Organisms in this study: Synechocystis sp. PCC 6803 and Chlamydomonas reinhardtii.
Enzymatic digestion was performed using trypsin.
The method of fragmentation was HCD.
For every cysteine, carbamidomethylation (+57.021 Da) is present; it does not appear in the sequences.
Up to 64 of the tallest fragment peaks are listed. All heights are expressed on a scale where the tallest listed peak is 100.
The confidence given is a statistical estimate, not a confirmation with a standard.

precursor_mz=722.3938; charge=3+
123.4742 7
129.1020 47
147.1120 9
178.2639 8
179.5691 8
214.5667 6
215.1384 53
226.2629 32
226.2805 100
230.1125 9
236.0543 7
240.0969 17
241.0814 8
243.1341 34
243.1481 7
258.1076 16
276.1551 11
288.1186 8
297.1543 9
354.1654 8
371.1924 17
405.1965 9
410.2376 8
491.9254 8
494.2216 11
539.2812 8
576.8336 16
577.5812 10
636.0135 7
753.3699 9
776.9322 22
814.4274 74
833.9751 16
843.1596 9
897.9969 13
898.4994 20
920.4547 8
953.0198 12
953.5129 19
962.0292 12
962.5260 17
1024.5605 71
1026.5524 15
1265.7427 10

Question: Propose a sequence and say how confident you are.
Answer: IEQELGTEIKPIPAQIEEK (confident, 99%)

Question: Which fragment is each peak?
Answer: y7 (814.4274), y9 (1024.5605), a2 (215.1384), y1-H2O (129.1020), b2 (243.1341), y14²⁺ (776.9322), y16²⁺+i (898.4994), y17-NH3²⁺ (953.5129), int. EQ-H2O (240.0969), y17²⁺+i (962.5260), b3 (371.1924), y10²⁺ (576.8336), int. EQ (258.1076), y18²⁺ (1026.5524), y16²⁺ (897.9969), y17²⁺ (962.0292), y17-H2O²⁺ (953.0198), y2 (276.1551), y11 (1265.7427), y3 (405.1965), y1 (147.1120), int. PAQ (297.1543), b7-H2O (753.3699), int. EQ-CO (230.1125), int. IPAQ (410.2376), int. GTE (288.1186), int. PAQIE (539.2812), b3-NH3 (354.1654)

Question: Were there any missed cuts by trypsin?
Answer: The peptide contains none.

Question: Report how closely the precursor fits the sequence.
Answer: Taking 722.3948 as the calculated m/z, the error equals -1.5 ppm.

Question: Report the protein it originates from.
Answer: RNA helicase (CHLRE_04g223850v5, A8IT25, Chlamydomonas reinhardtii), residues 383 to 401.

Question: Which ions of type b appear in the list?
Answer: b2 and b3.